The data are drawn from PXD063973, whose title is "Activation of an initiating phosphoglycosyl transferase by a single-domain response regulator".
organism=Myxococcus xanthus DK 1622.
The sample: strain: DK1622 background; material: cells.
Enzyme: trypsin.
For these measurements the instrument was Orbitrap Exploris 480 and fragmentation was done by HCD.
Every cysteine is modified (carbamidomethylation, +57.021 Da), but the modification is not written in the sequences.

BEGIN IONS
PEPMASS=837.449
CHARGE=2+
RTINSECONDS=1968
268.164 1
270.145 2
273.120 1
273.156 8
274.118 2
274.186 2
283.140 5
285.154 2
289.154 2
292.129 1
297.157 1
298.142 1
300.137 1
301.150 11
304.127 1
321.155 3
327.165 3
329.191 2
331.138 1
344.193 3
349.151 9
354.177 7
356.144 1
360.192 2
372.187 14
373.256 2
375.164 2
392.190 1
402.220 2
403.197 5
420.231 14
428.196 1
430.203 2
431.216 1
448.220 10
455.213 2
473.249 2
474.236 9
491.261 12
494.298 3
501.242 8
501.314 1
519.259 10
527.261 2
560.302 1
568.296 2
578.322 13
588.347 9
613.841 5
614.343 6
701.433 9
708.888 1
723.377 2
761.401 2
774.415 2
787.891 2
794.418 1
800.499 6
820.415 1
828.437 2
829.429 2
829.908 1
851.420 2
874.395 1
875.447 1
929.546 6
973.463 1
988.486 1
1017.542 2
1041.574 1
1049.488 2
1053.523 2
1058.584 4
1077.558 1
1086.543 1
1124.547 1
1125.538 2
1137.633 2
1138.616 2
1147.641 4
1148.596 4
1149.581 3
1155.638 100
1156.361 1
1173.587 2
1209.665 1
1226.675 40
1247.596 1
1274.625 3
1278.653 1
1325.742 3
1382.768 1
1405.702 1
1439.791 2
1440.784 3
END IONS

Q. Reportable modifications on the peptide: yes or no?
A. No modification to report.

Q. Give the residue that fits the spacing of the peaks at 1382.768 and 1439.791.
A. The difference is 57.023, which corresponds to glycine (G), residue mass 57.021.

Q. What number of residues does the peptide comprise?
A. Length: 16 residues.

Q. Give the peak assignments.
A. 274.19 is y2, 373.26 is y3, 501.31 is y4, 588.35 is y5, 701.43 is y6, 800.50 is y7, 929.55 is y8, 1058.58 is y9, 1155.64 is y10, 578.32 is y10²⁺, 1226.68 is y11, 613.84 is y11²⁺, 1325.74 is y12, 1382.77 is y13, 1439.79 is y14, 292.13 is b3, 349.15 is b4, 448.22 is b5, 519.26 is b6, 874.40 is b9, 973.46 is b10, 1086.54 is b11, 1173.59 is b12, 1137.63 is y10-H2O, 1138.62 is y10-NH3, 274.12 is b3-H2O, 331.14 is b4-H2O, 501.24 is b6-H2O, 321.16 is a4, 491.26 is a6, 828.44 is precursor-H2O²⁺, 268.16 is VAP internal, 285.15 is GGVA internal, 298.14 is APE internal, 301.15 is SGGV internal, 356.14 is PEE internal, 455.21 is PEEV internal, 568.30 is PEEVI internal, 614.34 is y11²⁺ M+1, 1440.78 is y14 M+1

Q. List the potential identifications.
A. FSGGVAPEEVISQVVR (99%)

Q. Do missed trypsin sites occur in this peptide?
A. Missed sites: 0.

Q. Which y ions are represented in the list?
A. y2, y3, y4, y5, y6, y7, y8, y9, y10, y11, y12, y13 and y14.